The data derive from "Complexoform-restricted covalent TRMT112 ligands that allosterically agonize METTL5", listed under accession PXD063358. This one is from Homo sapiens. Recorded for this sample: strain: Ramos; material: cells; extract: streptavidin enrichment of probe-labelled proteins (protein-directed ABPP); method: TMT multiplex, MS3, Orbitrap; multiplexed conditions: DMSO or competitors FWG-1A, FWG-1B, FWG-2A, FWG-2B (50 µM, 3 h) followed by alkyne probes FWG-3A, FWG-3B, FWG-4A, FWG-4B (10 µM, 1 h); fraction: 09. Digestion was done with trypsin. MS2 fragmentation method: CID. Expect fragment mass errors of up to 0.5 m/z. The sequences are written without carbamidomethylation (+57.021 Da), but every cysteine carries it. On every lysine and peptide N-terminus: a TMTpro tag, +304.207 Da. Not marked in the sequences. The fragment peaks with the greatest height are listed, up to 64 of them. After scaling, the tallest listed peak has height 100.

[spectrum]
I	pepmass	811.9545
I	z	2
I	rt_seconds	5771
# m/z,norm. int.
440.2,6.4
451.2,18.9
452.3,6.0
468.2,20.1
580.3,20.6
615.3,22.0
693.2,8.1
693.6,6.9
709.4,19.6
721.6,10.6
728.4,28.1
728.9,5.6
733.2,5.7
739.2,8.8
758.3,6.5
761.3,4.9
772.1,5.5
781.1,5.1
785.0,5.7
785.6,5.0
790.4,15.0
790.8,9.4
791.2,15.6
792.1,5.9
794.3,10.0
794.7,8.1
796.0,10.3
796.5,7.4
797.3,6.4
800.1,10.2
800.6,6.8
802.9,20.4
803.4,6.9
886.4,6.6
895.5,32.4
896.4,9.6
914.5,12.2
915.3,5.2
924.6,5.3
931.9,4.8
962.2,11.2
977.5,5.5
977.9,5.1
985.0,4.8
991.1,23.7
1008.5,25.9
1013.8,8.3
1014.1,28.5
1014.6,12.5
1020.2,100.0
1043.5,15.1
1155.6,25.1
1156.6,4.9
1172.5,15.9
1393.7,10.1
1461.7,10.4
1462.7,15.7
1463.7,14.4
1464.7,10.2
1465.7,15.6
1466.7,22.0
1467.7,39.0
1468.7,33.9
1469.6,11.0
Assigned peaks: a1 at 440.2 | y1 at 451.2 | y1 13C at 452.3 | b1 at 468.2 | y2 at 580.3 | b2 at 615.3 | y3 at 709.4 | b3 at 728.4 | parent-H2O^2 at 802.9 | a4 at 886.4 | y4 at 895.5 | b4 at 914.5 | b4 13C at 915.3 | y5 at 1008.5 | b5 at 1043.5 | y6 at 1155.6 | y6 13C at 1156.6 | b6 at 1172.5
Candidate: YFLWEEK
ID confidence: 0.99
Modified residues: only the fixed ones
Calculated mass: 1621.9001 Da
Error: -3.5 ppm
Bonds covered: 6 of 6
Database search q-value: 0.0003
Neutral mass: 1621.894 Da
Order taken from the database: none